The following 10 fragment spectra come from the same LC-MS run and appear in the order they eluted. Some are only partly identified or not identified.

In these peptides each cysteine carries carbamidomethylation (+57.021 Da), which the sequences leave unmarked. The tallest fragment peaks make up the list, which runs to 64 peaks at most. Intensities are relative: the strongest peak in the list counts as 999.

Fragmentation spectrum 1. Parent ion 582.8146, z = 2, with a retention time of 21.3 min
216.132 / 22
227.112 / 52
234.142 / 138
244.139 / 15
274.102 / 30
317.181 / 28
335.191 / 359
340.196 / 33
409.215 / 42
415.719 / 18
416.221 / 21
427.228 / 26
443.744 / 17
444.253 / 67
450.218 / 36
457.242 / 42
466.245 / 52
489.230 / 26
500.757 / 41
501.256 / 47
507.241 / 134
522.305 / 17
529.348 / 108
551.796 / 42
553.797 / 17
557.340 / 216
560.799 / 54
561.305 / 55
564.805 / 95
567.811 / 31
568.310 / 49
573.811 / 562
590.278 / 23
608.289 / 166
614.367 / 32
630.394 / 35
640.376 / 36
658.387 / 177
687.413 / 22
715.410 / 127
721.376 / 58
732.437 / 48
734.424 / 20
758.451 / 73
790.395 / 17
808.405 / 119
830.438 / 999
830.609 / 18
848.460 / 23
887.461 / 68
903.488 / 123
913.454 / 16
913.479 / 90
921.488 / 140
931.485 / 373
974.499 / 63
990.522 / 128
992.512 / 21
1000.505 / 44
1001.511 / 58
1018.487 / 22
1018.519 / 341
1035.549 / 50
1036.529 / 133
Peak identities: 234.142 -> y2, 335.191 -> y3, 450.218 -> y4, 507.241 -> y5, 608.289 -> y6, 721.376 -> y7, 808.405 -> y8, 921.488 -> y9, 244.139 -> b2, 444.253 -> b4, 557.340 -> b5, 658.387 -> b6, 715.410 -> b7, 830.438 -> b8, 415.719 -> b8²⁺, 931.485 -> b9, 466.245 -> b9²⁺, 1018.519 -> b10, 216.132 -> y2-H2O, 317.181 -> y3-H2O, 489.230 -> y5-H2O, 590.278 -> y6-H2O, 790.395 -> y8-H2O, 903.488 -> y9-H2O, 227.112 -> b2-NH3, 340.196 -> b3-NH3, 427.228 -> b4-NH3, 640.376 -> b6-H2O, 913.479 -> b9-H2O, 457.242 -> b9-H2O²⁺, 1000.505 -> b10-H2O, 500.757 -> b10-H2O²⁺, 501.256 -> b10-NH3²⁺, 529.348 -> a5, 630.394 -> a6, 687.413 -> a7, 990.522 -> a10, 573.811 -> parent-H2O²⁺, 274.102 -> int(TGD)
Best hit: SRISITGDTSK
P(correct): 0.75

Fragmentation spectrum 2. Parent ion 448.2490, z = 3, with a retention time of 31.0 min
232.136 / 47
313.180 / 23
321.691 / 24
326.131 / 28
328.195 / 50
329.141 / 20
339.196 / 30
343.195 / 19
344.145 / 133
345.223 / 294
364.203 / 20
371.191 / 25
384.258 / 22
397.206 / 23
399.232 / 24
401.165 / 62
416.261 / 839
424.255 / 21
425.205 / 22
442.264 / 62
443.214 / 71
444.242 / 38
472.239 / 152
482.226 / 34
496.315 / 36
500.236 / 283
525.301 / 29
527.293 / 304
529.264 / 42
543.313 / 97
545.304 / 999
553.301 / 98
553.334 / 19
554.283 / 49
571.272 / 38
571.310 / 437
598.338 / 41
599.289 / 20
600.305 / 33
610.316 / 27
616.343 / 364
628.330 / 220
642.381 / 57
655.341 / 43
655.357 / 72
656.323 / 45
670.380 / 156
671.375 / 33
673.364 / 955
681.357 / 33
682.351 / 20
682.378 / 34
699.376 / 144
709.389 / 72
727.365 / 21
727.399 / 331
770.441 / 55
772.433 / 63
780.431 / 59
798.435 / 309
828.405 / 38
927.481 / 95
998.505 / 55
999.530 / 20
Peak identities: nothing assigned
Best hit: not identified

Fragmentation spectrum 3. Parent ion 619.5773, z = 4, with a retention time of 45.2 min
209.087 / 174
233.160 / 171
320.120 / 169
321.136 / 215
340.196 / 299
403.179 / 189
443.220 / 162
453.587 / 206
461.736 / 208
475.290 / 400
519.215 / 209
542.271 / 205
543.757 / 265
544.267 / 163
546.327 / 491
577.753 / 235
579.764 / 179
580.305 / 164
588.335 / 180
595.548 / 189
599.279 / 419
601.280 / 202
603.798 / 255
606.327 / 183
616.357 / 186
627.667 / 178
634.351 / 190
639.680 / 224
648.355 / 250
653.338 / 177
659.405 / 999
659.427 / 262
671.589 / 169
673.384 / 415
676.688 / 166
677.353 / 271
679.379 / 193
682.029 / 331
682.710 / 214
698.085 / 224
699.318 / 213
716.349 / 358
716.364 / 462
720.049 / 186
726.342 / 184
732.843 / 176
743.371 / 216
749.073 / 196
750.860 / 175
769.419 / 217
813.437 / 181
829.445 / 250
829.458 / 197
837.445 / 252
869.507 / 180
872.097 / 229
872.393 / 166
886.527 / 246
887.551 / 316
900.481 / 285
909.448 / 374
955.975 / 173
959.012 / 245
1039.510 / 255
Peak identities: 475.290 -> y4, 546.327 -> y5, 659.405 -> y6, 886.527 -> y8, 320.120 -> b3, 716.349 -> b13²⁺, 869.507 -> y8-NH3, 743.371 -> b7-H2O, 750.860 -> b14-H2O²⁺
Best hit: N[Deamidated]GFIQSLKDDPSQSANLLAEAKK
P(correct): 0.55
Other possibilities: NGFIQSLKDDPSQSANLLAEAKK as its M+1 isotope (0.10); NGFIQSLKDDPSQ[Deamidated]SANLLAEAKK (0.05)

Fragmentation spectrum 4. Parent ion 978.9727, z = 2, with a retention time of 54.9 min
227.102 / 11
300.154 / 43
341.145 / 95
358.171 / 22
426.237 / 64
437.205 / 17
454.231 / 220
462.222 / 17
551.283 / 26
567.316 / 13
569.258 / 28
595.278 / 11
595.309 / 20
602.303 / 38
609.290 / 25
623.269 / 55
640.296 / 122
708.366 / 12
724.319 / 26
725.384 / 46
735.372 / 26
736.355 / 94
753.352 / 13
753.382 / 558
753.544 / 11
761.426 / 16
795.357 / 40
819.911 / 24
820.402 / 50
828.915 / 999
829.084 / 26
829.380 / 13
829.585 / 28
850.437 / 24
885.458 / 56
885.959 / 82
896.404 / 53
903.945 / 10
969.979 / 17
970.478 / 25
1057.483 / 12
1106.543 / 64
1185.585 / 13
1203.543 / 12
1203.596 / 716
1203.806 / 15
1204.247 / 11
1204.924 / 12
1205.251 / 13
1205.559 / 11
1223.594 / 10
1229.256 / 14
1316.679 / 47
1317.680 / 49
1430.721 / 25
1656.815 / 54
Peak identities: 462.222 -> y4, 609.290 -> y5, 724.319 -> y6, 795.357 -> y7, 896.404 -> y8, 1106.543 -> y10, 1203.596 -> y11, 602.303 -> y11²⁺, 1316.679 -> y12, 1430.721 -> y13, 1656.815 -> y15, 828.915 -> y15²⁺, 885.458 -> y16²⁺, 300.154 -> b3, 640.296 -> b6, 753.382 -> b7, 850.437 -> b8, 1185.585 -> y11-H2O, 819.911 -> y15-H2O²⁺, 820.402 -> y15-NH3²⁺, 623.269 -> b6-NH3, 735.372 -> b7-H2O, 736.355 -> b7-NH3, 725.384 -> a7, 969.979 -> parent-NH3²⁺, 227.102 -> int(PE), 341.145 -> int(PEN), 454.231 -> int(IPEN), 551.283 -> int(PENLP), 595.309 -> int(PPLTAD), 885.959 -> y16²⁺+i, 970.478 -> parent-NH3²⁺+i, 1317.680 -> y12+i
Best hit: DAIPENLPPLTADFAEDK as its M+1 isotope
P(correct): 0.90

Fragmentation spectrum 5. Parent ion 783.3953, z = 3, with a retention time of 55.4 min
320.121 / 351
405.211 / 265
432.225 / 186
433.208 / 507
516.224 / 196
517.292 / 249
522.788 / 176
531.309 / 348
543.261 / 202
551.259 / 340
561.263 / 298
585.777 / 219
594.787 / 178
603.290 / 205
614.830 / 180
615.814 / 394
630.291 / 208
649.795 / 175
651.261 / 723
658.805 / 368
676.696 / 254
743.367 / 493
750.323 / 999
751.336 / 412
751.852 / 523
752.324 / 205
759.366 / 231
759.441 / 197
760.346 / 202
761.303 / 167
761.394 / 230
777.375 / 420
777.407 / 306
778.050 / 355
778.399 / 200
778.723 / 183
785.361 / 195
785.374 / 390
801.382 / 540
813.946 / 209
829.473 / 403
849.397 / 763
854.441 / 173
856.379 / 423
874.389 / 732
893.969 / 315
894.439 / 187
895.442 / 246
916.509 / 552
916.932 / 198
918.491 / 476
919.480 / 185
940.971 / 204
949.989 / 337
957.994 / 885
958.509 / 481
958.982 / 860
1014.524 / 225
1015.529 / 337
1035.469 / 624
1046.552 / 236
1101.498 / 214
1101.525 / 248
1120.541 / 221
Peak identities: 531.309 -> y5, 829.473 -> y8, 916.509 -> y9, 894.439 -> y17²⁺, 320.121 -> b3, 433.208 -> b4, 561.263 -> b5, 760.346 -> b14²⁺, 1101.525 -> b21²⁺, 785.374 -> y15-H2O²⁺, 543.261 -> b5-H2O, 630.291 -> b6-H2O, 743.367 -> b7-H2O, 551.259 -> b10-H2O²⁺, 751.336 -> b14-H2O²⁺, 405.211 -> a4, 777.375 -> parent-H2O³⁺
Best hit: N[Deamidated]GFIQSLKDDPSQ[Deamidated]SANLLAEAK
P(correct): 0.55
Other possibilities: N[Deamidated]GFIQ[Deamidated]SLKDDPSQSANLLAEAK (0.20)

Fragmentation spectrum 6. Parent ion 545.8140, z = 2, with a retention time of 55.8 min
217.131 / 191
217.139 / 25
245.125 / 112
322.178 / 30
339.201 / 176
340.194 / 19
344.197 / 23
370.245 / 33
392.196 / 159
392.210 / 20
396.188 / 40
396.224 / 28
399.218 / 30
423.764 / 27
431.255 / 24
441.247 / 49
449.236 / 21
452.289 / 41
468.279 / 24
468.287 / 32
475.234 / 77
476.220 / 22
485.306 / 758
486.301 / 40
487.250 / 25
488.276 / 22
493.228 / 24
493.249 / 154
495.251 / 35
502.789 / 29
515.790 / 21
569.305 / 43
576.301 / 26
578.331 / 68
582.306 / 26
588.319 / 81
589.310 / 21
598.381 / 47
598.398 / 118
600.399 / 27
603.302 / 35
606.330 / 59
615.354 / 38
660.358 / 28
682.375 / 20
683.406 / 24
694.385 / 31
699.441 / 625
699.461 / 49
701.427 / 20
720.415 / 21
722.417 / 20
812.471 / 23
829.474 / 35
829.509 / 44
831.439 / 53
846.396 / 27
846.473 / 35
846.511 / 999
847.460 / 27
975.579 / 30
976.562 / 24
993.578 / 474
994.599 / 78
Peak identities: nothing assigned
Best hit: no confident match

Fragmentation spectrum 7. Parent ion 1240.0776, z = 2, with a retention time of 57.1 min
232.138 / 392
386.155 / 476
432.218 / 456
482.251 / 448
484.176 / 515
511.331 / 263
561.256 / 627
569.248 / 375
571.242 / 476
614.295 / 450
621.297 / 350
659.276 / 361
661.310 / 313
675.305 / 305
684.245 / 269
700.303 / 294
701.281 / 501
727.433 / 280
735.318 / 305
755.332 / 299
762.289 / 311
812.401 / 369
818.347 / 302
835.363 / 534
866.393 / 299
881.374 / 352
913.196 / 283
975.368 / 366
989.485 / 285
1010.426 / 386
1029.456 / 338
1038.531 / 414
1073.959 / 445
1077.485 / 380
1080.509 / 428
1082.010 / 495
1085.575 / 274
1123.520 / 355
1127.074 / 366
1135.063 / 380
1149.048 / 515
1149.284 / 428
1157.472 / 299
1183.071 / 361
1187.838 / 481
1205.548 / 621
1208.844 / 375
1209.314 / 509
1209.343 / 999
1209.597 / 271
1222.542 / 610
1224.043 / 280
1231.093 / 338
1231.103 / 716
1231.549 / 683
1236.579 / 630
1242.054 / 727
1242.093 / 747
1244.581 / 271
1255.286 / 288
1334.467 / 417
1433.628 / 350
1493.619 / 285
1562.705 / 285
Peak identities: 432.218 -> y3, 561.256 -> y4, 675.305 -> y5, 571.242 -> b5, 881.374 -> b7, 1010.426 -> b8, 1123.520 -> b9, 1236.579 -> b10, 700.303 -> b6-H2O, 701.281 -> b6-NH3, 1231.549 -> parent-NH3²⁺
Best hit: EQQNAFYEILN[Ammonia-loss]M[Oxidation]PNLNEEQR
P(correct): 0.15
Other possibilities: EQQNAFYEILNM[Oxidation]PN[Ammonia-loss]LNEEQR (0.15)

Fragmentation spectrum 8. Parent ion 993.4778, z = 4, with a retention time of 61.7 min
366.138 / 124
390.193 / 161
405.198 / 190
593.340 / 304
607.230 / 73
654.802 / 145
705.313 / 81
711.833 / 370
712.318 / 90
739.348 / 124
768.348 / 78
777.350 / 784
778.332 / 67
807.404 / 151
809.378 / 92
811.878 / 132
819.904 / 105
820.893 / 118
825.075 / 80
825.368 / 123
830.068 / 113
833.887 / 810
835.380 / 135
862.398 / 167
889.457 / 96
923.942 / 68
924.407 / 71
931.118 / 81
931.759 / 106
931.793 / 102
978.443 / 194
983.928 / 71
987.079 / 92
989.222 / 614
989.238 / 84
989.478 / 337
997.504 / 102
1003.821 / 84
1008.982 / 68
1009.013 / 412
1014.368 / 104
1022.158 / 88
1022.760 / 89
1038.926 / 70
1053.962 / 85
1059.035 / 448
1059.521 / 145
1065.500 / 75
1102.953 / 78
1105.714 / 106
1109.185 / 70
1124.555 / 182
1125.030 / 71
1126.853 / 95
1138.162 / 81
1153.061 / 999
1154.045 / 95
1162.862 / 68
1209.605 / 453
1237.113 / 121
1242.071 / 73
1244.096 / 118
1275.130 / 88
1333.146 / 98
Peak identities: nothing assigned
Best hit: none found

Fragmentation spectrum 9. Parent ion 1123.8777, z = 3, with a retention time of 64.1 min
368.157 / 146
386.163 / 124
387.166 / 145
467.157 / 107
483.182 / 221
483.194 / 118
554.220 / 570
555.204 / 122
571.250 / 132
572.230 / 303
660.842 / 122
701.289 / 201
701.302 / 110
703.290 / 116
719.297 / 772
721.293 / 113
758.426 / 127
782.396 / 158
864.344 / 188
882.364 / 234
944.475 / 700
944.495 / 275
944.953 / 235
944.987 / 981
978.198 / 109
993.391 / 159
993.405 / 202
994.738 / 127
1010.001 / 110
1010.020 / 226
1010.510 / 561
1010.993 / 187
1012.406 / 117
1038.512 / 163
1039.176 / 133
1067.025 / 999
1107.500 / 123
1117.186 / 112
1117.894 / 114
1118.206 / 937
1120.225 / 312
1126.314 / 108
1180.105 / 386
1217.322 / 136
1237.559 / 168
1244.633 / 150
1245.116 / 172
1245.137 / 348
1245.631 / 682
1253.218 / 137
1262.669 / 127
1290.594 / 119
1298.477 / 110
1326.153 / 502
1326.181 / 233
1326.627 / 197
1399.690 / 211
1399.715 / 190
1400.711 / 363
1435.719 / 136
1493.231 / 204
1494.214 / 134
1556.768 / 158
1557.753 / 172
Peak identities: 660.842 -> y11²⁺, 782.396 -> y13²⁺, 944.475 -> y16²⁺, 1010.001 -> y17²⁺, 1067.025 -> y18²⁺, 1180.105 -> y20²⁺, 1244.633 -> y21²⁺, 1326.153 -> y22²⁺, 1399.690 -> y23²⁺, 1556.768 -> y26²⁺, 386.163 -> b3, 572.230 -> b5, 719.297 -> b6, 882.364 -> b7, 1237.559 -> b10, 368.157 -> b3-H2O, 483.182 -> b4-H2O, 554.220 -> b5-H2O, 555.204 -> b5-NH3, 701.289 -> b6-H2O, 864.344 -> b7-H2O, 993.391 -> b8-H2O, 1118.206 -> parent-NH3³⁺, 1245.137 -> y21²⁺+i, 1245.631 -> y21²⁺+2i
Best hit: EQQN[Deamidated]AFYEILNMPNLNEEQRN[Deamidated]GFIQSLK
P(correct): 0.60
Other possibilities: EQQN[Deamidated]AFYEILNMPNLNEEQRNGFIQ[Deamidated]SLK (0.10); EQQN[Deamidated]AFYEILNMPNLNEEQ[Deamidated]RNGFIQSLK (0.10)

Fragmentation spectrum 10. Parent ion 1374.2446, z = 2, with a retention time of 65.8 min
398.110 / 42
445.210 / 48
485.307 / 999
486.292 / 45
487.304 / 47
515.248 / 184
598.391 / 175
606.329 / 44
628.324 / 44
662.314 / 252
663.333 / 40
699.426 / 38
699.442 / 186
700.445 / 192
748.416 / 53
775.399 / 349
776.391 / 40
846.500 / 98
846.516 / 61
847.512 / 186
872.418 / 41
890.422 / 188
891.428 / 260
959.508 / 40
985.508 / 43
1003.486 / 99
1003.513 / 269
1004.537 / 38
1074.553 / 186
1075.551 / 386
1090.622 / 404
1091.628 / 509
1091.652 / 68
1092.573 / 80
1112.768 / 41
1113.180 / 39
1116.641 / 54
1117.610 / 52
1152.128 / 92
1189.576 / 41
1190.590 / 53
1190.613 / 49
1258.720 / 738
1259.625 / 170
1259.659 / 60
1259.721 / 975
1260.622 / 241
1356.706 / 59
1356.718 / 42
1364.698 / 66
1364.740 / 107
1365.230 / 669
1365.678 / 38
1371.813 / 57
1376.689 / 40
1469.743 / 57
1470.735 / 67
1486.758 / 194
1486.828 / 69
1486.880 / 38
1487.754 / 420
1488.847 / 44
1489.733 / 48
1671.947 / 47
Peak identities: nothing assigned
Best hit: no confident match

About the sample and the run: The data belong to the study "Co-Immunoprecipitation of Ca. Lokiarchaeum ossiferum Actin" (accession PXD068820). The sample analysed here came from Candidatus Lokiarchaeum ossiferum. Conditions of this sample: material: formaldehyde-crosslinked cell lysate; treatment: IgG beads (control); extract: immunoprecipitation, on-bead digest. Digest: trypsin. Instrument: timsTOF HT.